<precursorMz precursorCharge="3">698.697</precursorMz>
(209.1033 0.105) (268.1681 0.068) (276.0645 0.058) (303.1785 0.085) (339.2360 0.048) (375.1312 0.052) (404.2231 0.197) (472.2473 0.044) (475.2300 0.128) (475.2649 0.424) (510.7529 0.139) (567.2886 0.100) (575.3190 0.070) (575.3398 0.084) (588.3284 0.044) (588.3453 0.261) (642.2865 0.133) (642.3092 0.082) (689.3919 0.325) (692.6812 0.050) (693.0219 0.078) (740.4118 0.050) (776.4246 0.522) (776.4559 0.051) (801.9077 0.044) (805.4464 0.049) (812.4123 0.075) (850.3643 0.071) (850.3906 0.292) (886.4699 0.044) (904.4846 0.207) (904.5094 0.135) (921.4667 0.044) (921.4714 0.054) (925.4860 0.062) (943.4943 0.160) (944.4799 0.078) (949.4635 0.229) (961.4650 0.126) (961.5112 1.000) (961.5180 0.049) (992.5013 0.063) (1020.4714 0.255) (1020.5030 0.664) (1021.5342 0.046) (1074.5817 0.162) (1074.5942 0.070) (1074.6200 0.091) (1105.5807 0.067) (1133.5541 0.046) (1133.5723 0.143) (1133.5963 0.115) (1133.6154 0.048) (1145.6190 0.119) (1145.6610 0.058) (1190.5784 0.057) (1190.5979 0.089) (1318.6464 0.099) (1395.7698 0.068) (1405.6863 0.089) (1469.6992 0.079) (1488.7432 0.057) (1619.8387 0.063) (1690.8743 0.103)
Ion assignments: y2+ (303.1785), y3+ (404.2231), y4+ (475.2649), y5+ (588.3453), y6+ (689.3919), y7+ (776.4246), y8+ (904.4846), y9+ (961.5112), y10+ (1074.5942), y11+ (1145.6190), y18++ (943.4943), b2+ (209.1033), b6+ (575.3398), b8+ (850.3906), b9+ (949.4635), b9++ (475.2300), b10+ (1020.5030), b10++ (510.7529), b11+ (1133.5723), b11++ (567.2886), b12+ (1190.5979), b13+ (1318.6464), b14+ (1405.6863), b16+ (1619.8387), b17+ (1690.8743), y8-H2O+ (886.4699), y9-NH3+ (944.4799), y9-H2O++ (472.2473), b15-H2O+ (1488.7432), b16-NH3++ (801.9077), a9+ (921.4667), a10+ (992.5013), a11+ (1105.5807), prec-H2O+++ (692.6812), prec-NH3+++ (693.0219), int. PGL (268.1681), int. C[Carbamidomethyl]D (276.0645), int. VC[Carbamidomethyl]D (375.1312), int. PGLVC[Carbamidomethyl]D (642.2865)
Possible sequences:
  AHPGLVC[Carbamidomethyl]DVAIGQSTLATQR, firm, 99%
Molecular formula: C88H148N28O29S
Calculated mass: 2093.0688 Da
Share of listed intensity explained: 77%
Bond coverage: 13 of 19
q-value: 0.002
Observed mass: 2093.069 Da
Termini: one end was not made by the enzyme
Stretches of unproven order: A1-H2, P3-V6, C7-D8, Q19-R20

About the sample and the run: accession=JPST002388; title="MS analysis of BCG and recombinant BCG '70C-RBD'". The study checks expression of a recombinant fusion protein (MPB70 C-terminal region with the SARS-CoV-2 spike receptor-binding domain) in Mycobacterium bovis BCG. Culture filtrate and cell lysate of parental BCG and recombinant BCG 70C-RBD were separated by SDS-PAGE, and bands near 40 and 60 kDa were analysed by LC-MS/MS. The protease here was trypsin. The instrument was TripleTOF 5600.